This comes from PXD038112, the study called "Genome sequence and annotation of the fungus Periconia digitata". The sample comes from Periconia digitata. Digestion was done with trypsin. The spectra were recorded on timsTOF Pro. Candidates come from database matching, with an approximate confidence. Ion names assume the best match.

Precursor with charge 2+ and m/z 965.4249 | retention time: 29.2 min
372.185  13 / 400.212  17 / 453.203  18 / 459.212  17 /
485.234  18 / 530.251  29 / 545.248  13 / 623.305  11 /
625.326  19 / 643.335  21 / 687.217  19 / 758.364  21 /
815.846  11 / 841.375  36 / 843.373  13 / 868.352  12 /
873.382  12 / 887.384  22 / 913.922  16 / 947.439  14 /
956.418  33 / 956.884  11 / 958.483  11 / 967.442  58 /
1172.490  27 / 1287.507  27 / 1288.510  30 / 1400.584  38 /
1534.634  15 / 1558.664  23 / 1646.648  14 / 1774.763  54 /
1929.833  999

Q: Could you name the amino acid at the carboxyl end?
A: R = arginine.

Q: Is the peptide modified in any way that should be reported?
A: No, nothing to report.

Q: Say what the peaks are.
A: y3 = 453.203, y5 = 623.305, y7 = 841.375, y8 = 956.418, y10 = 1172.490, y11 = 1287.507, y12 = 1400.584, y14 = 1558.664, y17(2+) = 887.384, b5 = 372.185, b6 = 459.212, b7 = 530.251, b8 = 643.335, b9 = 758.364, b10 = 873.382, b8-18 = 625.326, prec = 1929.833, y11+i = 1288.510

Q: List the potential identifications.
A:
- GVSGASALDDTDMSGIDYR	99%

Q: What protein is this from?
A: RRM domain-containing protein (PDIGIT_LOCUS9600, A0A9W4XLY9), residues 474 to 492.

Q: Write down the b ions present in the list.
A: b5, b6, b7, b8, b9 and b10.

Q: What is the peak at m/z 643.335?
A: The ion at m/z 643.335 is b8, corresponding to the first 8 residues (GVSGASAL), charge 1+.

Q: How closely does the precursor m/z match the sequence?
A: The theoretical value, m/z 965.4284, yields a relative error of -3.6 ppm.